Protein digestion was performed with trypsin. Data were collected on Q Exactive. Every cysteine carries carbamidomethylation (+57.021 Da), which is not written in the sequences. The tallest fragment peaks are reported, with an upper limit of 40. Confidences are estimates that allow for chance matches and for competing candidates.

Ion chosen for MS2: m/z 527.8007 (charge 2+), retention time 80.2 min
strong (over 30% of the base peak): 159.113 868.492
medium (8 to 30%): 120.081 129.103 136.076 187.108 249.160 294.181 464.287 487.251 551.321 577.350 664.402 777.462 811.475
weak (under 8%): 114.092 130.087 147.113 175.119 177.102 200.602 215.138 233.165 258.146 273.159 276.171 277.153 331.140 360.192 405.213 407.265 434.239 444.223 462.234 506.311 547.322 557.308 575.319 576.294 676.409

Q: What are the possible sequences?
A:
#1 SVGFLSGLFK: 0.99

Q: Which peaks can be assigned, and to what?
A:
a2: 159.113
y8: 868.492
immonium F: 120.081
y6: 664.402
y5: 551.321
b2: 187.108
y2: 294.181
y4: 464.287
y1-H2O: 129.103
y7: 811.475
internal-LSG: 258.146
y1: 147.113
y2-NH3: 277.153
y1-NH3: 130.087
internal-GFLS: 405.213
y3: 407.265
y2-H2O: 276.171